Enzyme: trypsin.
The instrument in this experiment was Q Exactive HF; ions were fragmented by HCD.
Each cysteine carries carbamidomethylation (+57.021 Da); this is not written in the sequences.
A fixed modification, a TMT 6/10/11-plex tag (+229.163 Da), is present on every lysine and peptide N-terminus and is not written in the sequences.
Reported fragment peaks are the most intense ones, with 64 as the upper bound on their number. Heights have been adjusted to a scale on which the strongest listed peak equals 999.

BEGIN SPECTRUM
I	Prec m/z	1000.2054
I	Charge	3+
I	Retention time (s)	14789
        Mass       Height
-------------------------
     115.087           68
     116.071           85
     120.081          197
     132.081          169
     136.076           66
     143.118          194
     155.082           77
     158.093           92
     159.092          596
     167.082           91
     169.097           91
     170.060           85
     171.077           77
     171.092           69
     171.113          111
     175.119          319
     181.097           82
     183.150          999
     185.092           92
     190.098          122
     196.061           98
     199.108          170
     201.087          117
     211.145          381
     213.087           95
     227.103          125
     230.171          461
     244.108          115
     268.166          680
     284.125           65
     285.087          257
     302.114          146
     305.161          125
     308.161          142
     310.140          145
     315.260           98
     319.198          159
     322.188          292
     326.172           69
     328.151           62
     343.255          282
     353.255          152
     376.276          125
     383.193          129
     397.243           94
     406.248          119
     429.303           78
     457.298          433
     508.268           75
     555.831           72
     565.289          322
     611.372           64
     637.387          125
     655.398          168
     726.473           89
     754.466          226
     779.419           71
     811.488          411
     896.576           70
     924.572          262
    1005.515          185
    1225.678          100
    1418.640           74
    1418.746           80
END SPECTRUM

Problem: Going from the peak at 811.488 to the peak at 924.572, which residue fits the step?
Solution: The residue matching the gap of 113.084 is leucine or isoleucine (L/I), residue mass 113.084.

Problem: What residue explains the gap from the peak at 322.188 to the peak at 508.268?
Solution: Observed 186.080, residue mass 186.079, matched to tryptophan (W).

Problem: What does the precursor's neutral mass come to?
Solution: Neutral mass: 2997.594 Da; formula: (m/z − 1.00728) × 3.

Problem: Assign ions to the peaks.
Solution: int(PLG) at 268.166, imm W at 159.092, tag ion at 230.171, b(2)+ at 457.298, b(6)+ at 811.488, y(4)+ at 565.289, y(1)+ at 175.119, y(2)+ at 322.188, b(1)+ at 343.255, b(7)+ at 924.572, b(5)+ at 754.466, imm F at 120.081, y(8)+ at 1005.515, b(4)+ at 655.398, int(PET-H2O) at 310.140, int(DPLG) at 383.193, y(2)-NH3+ at 305.161, b(4)-H2O+ at 637.387, b(9)+ at 1225.678, a(1)+ at 315.260, y(1)-NH3+ at 158.093, a(5)+ at 726.473, a(2)+ at 429.303, y(3)+ at 508.268, y(6)+ at 779.419, a(7)+ at 896.576, int(DPL) at 326.172, int(PET) at 328.151

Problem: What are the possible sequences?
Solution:
#1 LNPTVGLWDPLGIAETSPETIGWFR - very strong, 99%

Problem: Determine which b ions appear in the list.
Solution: b1, b2, b4, b5, b6, b7 and b9.

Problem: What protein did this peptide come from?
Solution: Light harvesting protein (Lhcf21_1, R1CGG7), residues 32 to 56.